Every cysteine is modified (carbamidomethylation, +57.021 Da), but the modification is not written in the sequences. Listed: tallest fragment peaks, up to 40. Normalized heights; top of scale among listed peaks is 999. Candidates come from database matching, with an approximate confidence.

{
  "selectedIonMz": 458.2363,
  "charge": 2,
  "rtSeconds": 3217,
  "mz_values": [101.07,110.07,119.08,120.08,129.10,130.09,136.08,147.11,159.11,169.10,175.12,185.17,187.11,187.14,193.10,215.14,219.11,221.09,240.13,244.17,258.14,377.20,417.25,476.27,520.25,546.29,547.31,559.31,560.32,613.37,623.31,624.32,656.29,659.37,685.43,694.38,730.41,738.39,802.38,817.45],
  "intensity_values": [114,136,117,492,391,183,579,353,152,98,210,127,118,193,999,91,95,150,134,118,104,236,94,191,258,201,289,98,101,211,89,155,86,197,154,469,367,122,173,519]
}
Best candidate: GYFAVTEK as its M+1 isotope (prob. 0.90); ITM(+15.99)YLMK (prob. 0.05)
Another sequence also explains some of the peaks.
Mods: none
Calculated monoisotopic mass: 913.4545 Da
Share of listed intensity explained: 51%
Bond coverage: 5 of 7
Residues whose order the peaks leave open: G1-Y2, T6-E7
Fragment annotation (top candidate): 120.08 Imm-F, 129.10 y1-H2O, 130.09 y1-NH3, 136.08 Imm-Y, 147.11 y1, 193.10 a2, 219.11 int. FA, 221.09 b2, 258.14 y2-H2O, 377.20 y3, 476.27 y4, 547.31 y5, 694.38 y6
Likely interfering peptide: VSALEIER [z=2] - 175.12 y1, 187.11 b2, 417.25 y3, 546.29 y4, 659.37 y5, 730.41 y6, 817.45 y7

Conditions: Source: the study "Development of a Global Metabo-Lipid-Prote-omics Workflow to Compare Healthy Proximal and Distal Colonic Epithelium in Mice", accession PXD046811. The sample is from Mus musculus. The peptides come from proteins digested with trypsin. Setup: Q Exactive HF-X, HCD.